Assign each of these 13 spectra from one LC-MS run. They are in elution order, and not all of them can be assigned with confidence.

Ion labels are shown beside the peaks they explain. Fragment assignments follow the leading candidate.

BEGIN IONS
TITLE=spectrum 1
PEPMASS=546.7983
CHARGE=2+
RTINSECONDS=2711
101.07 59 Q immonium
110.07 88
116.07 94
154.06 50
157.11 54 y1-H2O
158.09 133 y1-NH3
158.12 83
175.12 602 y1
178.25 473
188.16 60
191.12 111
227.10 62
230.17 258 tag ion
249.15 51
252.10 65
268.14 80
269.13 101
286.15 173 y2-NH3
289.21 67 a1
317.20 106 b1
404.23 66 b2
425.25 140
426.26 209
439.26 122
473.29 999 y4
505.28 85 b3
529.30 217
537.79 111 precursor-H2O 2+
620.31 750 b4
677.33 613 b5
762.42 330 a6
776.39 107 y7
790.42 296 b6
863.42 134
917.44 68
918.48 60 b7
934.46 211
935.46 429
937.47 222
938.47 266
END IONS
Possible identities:
#1 [TMT6plex]-SSTDGLQR, probability 99%
Molecular formula: C41[13C]4H78N13[15N]O17
Theoretical neutral mass: 1091.5774 Da
Cleavages seen: 7 of 7
Specificity: one end was not made by the enzyme

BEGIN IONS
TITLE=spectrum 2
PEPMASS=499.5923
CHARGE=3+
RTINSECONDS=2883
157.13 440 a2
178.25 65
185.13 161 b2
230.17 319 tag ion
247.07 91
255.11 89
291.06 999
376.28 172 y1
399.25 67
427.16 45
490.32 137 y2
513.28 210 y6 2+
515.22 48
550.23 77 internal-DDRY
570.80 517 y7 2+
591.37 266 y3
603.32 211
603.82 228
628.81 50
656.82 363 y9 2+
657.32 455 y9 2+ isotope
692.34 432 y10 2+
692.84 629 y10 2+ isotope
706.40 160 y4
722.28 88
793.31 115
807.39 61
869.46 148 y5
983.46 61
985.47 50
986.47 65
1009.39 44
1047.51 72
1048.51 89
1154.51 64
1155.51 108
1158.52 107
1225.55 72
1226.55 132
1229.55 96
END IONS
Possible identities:
#1 LAGDDRYDTNK[TMT6plex], probability 99%
Molecular formula: C60[13C]4H102N17[15N]O23
Theoretical neutral mass: 1495.7470 Da
Cleavages seen: 9 of 10

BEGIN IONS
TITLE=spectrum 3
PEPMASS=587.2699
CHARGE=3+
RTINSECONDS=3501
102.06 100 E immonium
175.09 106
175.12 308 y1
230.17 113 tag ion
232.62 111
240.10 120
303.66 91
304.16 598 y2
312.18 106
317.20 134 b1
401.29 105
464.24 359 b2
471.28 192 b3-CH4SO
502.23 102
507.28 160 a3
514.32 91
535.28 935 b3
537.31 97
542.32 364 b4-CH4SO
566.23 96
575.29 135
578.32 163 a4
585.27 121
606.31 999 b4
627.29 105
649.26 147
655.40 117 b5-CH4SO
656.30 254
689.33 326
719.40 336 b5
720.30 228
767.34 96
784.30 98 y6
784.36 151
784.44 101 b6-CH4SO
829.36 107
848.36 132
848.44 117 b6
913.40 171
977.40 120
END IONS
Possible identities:
#1 [TMT6plex]-SM[Oxidation]AAIEQAMM[Dioxidation]DER, probability 45%
#2 [TMT6plex]-SM[Oxidation]AAIEQAM[Dioxidation]MDER, probability 40%

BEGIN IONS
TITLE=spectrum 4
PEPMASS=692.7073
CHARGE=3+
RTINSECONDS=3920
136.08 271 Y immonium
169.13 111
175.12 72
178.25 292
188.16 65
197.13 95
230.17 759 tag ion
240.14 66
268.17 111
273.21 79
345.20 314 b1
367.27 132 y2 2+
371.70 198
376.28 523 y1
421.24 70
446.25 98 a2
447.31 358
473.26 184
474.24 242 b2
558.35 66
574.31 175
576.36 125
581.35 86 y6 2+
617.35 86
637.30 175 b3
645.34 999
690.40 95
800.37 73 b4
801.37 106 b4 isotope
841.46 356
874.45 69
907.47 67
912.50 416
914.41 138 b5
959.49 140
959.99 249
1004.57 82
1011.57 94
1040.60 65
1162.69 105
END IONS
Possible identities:
#1 [TMT6plex]-DEYYNPESDK[TMT6plex]K[TMT6plex] with an M+1 precursor, probability 99%
Molecular formula: C84[13C]12H146N17[15N]3O30
Theoretical neutral mass: 2074.0827 Da
Cleavages seen: 7 of 10

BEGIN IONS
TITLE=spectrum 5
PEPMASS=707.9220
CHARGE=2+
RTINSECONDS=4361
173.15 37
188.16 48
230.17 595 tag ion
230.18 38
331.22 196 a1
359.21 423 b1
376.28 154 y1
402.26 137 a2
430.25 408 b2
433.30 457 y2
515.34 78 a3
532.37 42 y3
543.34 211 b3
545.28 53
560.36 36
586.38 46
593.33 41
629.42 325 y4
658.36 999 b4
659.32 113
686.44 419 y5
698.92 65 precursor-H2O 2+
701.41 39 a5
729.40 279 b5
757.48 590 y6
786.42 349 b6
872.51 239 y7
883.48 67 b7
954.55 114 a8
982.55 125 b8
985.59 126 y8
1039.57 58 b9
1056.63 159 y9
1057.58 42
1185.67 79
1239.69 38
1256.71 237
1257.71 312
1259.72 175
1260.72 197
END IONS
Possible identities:
#1 [TMT6plex]-Q[Deamidated]ALDAGPVGK[TMT6plex], probability 99%
Molecular formula: C57[13C]8H109N13[15N]2O19
Theoretical neutral mass: 1413.8233 Da
Cleavages seen: 9 of 9

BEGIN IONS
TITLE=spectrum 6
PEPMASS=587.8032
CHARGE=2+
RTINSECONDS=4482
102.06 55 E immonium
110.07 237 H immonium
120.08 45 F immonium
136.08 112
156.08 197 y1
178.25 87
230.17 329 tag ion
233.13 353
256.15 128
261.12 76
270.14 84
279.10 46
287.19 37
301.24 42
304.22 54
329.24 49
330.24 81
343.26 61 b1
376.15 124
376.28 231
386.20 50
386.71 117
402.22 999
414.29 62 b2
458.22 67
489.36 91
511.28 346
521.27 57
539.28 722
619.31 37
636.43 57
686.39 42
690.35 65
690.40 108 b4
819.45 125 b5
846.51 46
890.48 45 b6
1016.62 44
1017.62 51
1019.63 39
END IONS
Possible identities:
#1 [TMT6plex]-IAFEEAEH, probability 80%

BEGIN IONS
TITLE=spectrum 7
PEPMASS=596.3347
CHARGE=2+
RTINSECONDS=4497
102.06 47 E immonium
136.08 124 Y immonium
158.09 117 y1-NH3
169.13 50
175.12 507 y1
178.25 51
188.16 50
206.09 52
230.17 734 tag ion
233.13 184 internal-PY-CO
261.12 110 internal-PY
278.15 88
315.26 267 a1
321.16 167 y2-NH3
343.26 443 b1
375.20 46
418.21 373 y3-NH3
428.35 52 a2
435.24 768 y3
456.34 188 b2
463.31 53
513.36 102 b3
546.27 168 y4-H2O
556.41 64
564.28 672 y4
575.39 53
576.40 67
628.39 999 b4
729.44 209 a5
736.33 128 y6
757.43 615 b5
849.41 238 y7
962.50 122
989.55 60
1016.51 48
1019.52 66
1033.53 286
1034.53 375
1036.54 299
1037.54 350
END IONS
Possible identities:
#1 [TMT6plex]-LIGDEPYR, probability 99%
Molecular formula: C51[13C]4H87N12[15N]O16
Theoretical neutral mass: 1190.6498 Da
Cleavages seen: 6 of 7
Specificity: one end was not made by the enzyme

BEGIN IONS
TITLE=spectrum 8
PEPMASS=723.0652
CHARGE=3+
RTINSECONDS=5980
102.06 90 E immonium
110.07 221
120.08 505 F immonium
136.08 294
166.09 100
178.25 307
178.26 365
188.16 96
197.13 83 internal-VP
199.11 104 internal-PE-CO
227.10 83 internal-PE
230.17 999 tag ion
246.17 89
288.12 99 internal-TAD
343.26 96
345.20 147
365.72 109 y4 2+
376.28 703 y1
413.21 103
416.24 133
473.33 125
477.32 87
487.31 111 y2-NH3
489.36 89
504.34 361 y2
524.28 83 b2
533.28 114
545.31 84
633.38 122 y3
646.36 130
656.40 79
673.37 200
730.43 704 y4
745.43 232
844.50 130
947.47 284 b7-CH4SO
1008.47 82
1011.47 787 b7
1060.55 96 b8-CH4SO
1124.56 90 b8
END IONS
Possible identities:
#1 [TMT6plex]-FM[Oxidation]AETADILTVPEQK[TMT6plex], probability 99%
Molecular formula: C91[13C]8H161N19[15N]2O30S
Theoretical neutral mass: 2166.1648 Da
Cleavages seen: 7 of 14
Specificity: one end was not made by the enzyme

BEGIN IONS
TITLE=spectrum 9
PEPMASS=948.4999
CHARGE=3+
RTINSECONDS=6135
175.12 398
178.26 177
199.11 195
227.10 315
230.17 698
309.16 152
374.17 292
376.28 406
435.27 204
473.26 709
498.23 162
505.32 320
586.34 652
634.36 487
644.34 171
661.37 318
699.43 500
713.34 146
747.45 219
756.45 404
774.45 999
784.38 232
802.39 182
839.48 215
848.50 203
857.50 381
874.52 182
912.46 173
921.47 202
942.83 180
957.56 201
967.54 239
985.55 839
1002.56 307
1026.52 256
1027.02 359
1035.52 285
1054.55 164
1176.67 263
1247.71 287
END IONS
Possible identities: not identified

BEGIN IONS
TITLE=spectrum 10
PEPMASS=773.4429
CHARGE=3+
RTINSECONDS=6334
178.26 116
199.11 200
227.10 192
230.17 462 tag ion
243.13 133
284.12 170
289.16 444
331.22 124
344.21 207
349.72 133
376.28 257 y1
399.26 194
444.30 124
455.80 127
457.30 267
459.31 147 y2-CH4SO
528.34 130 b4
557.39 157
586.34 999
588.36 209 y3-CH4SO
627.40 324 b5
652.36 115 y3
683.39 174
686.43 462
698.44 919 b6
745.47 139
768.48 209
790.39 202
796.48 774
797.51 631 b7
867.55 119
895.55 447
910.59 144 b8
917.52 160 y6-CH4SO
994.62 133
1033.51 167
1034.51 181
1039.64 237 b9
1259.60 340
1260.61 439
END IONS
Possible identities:
#1 [TMT6plex]-LAGGVAVIQ[Deamidated]VGAATEVEM[Oxidation]K[TMT6plex], probability 90%
Molecular formula: C96[13C]8H178N22[15N]2O32S
Theoretical neutral mass: 2317.2969 Da
Cleavages seen: 8 of 18

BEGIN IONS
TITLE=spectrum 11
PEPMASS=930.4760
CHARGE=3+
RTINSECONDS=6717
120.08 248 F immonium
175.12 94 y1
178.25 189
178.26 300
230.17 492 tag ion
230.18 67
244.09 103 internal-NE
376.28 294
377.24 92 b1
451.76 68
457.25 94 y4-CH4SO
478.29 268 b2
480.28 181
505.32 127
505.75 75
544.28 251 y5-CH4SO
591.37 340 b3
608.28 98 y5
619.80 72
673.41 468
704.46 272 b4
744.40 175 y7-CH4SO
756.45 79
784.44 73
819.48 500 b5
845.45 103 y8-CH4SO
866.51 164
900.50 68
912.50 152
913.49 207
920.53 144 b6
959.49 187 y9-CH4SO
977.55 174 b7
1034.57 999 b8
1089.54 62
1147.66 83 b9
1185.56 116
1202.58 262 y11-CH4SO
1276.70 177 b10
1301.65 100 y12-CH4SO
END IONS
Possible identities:
#1 [TMT6plex]-FTIIDTGGIEFVNENTSISAQM[Oxidation]R with an M+1 precursor, probability 98%
Molecular formula: C118[13C]4H195N30[15N]O41S
Theoretical neutral mass: 2787.3952 Da
Cleavages seen: 12 of 22

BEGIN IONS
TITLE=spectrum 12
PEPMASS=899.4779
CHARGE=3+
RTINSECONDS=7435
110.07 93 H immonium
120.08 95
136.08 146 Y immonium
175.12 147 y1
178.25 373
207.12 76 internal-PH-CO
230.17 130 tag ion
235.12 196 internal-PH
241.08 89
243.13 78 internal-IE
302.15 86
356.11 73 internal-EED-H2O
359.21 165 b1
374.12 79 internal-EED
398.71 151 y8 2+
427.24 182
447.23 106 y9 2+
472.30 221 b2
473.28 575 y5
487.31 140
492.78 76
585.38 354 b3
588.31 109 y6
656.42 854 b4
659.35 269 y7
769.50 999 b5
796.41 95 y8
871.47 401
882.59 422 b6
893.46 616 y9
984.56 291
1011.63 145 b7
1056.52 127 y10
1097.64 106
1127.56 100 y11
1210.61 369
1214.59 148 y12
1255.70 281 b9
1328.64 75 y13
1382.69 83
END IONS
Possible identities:
#1 [TMT6plex]-ELLALIEEDLNSAYPHAN[Deamidated]GVAAR, probability 99%
Molecular formula: C116[13C]4H191N30[15N]O39
Theoretical neutral mass: 2695.4020 Da
Cleavages seen: 18 of 22

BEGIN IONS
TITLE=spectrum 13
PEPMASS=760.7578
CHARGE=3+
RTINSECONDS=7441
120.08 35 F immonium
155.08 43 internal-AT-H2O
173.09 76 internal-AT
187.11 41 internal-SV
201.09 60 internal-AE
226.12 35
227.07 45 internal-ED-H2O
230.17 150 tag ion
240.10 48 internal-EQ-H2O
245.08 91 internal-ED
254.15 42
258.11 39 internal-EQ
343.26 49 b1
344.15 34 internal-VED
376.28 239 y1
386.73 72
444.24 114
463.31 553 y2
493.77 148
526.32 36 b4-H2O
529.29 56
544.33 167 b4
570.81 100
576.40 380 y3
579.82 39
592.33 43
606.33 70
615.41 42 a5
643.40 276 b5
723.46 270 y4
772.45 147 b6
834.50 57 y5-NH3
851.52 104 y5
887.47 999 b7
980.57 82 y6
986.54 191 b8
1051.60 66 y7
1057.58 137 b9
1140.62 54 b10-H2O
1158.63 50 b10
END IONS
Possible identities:
#1 [TMT6plex]-IGGSVEDVATAAEQFLSK[TMT6plex], probability 99%
Molecular formula: C95[13C]8H168N22[15N]2O33
Theoretical neutral mass: 2279.2415 Da
Cleavages seen: 15 of 17

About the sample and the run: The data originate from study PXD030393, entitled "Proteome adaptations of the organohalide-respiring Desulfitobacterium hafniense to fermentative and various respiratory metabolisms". The analysed material came from Desulfitobacterium hafniense DCB-2. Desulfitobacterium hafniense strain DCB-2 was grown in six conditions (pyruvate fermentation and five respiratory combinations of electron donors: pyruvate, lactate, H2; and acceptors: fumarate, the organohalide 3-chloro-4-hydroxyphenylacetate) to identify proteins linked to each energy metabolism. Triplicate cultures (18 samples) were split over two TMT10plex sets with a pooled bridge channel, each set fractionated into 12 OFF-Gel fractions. Cell pellets sonicated, SDS-solubilised, FASP digestion with Lys-C/trypsin, TMT10plex labelling, pooled, OFF-Gel fractionation into 12 fractions; nano RP C18 LC on Orbitrap Fusion Lumos, top-speed DDA with HCD. Sample conditions: strain: DCB-2; material: cells; extract: OFF-Gel peptide fraction; fraction: 01. Enzymatic digestion was performed using trypsin. These are HCD spectra acquired on Orbitrap Fusion Lumos.